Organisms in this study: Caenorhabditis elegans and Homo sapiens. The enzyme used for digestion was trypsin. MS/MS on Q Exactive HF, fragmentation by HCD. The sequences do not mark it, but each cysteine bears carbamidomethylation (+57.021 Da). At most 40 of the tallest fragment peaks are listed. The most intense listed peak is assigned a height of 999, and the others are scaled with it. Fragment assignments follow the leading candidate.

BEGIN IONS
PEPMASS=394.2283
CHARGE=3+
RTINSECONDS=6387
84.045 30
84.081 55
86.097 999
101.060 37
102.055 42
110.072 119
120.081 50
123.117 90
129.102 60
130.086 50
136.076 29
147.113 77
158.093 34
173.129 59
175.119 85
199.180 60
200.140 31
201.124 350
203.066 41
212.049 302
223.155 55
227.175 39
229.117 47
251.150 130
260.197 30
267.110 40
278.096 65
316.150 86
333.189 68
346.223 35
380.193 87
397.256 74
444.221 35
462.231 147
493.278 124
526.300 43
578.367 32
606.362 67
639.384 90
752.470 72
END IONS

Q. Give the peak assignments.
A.
86.097 → imm L/I
462.231 → y4
251.150 → b2
493.278 → b4
110.072 → imm H
175.119 → y1
333.189 → y3
606.362 → b5
199.180 → int(LL-CO)
223.155 → a2
102.055 → imm E
227.175 → int(LL)
444.221 → y4-H2O
346.223 → b3-H2O
158.093 → y1-NH3
578.367 → a5
84.045 → imm E-H2O

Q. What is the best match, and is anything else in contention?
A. HLLELIESAR
Probability: 0.99

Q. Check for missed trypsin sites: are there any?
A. No missed cleavages.

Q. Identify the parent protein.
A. Vesicle-fusing ATPase (nsf-1, Q94392, Caenorhabditis elegans), residues 791 to 800.

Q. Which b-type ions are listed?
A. b2, b4 and b5.